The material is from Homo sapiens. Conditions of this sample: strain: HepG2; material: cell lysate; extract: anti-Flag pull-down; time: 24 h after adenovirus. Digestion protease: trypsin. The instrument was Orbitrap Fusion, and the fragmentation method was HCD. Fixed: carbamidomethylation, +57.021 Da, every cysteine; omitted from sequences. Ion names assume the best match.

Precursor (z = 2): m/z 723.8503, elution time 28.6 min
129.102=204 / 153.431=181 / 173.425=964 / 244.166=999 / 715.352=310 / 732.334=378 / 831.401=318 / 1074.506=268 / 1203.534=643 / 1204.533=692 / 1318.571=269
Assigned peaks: 129.102 = y1-H2O | 244.166 = y2 | 715.352 = b6 | 732.334 = y7 | 831.401 = y8 | 1074.506 = y10 | 1203.534 = b11 | 1204.533 = b11 isotope | 1318.571 = y12
Possible identities:
#1 KDEN(+0.98)KVDGMNAPK (confidence 0.85)
Modified residues: deamidation on N4
Error: +2.8 ppm
Bond coverage: 5 of 12
Measured neutral mass: 1445.686 Da
Order taken from the database: D2-E3, N4-K5, D7-A11, P12-K13